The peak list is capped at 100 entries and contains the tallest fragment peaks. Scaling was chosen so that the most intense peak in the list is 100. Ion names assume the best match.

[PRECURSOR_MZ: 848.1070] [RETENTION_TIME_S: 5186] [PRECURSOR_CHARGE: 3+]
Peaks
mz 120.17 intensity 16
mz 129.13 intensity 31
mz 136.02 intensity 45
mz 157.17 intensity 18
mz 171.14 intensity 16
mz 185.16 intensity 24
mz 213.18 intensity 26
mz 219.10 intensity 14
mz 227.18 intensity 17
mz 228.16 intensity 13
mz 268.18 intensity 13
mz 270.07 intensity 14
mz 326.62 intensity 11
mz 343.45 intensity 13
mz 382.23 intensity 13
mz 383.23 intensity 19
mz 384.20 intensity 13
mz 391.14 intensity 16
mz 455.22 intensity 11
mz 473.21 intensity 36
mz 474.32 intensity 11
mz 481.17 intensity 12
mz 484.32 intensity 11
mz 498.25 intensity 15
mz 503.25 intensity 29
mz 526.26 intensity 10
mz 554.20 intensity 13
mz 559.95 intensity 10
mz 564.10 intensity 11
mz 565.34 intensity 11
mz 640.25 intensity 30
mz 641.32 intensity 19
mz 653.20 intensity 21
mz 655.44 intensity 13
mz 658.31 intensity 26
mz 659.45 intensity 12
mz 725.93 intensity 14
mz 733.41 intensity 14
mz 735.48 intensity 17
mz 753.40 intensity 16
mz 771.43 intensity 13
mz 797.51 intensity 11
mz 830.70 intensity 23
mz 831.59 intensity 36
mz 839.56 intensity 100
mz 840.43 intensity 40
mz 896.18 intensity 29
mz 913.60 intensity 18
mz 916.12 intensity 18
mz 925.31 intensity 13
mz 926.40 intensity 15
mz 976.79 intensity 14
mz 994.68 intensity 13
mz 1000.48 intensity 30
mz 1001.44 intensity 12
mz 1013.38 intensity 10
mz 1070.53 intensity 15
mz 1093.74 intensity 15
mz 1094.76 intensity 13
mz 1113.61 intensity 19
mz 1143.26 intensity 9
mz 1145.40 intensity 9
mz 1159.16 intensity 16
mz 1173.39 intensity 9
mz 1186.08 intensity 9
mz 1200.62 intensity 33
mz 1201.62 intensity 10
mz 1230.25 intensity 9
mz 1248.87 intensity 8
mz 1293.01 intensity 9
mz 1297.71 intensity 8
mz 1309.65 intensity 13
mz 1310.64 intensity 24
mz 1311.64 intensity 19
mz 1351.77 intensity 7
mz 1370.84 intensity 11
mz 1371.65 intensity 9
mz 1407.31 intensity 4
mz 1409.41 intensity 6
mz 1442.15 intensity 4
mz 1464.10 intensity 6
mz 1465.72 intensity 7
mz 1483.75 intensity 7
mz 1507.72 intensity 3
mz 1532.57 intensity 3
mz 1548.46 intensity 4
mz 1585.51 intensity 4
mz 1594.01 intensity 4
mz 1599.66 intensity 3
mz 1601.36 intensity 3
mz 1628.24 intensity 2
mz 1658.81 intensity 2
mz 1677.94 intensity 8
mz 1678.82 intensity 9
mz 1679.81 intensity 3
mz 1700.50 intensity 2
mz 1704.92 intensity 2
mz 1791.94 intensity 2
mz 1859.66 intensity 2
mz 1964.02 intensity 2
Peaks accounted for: immonium F at 120.17, immonium Y at 136.02, y4 at 503.25, b5 at 554.20, y5 at 640.25, b6 at 653.20, y13^2 at 733.41, y6 at 753.40, y15^2 at 839.56, y16^2 at 896.18, y9 at 1093.74, y9+i at 1094.76, y21^2 at 1186.08, y12 at 1351.77, y13 at 1465.72, b16-18 at 1658.81, y15 at 1677.94, y15+i at 1678.82
Putative peptide: GDYFAVVLPDNGNSQVLIHQLSR (99%)
Modified residues: none | Elemental formula: C113H176N32O35 | Monoisotopic mass: 2541.2976 Da | Intensity explained: 26% | Backbone bonds with an ion: 11 of 22 | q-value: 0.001 | Observed mass: 2541.299 Da | Order not shown by the fragments: G1-D2, Y3-A5, P9-D10, G12-S14, Q15-L17, Q20-R23

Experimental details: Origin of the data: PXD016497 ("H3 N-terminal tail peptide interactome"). Organism(s): Xenopus laevis. Sample conditions: material: egg extract; extract: biotinylated H3.3 N-terminal tail peptide pull-down, streptavidin beads. The peptides come from proteins digested with trypsin. Instrument and fragmentation method: Orbitrap Fusion, HCD. Expect fragment mass errors of up to 0.5 m/z.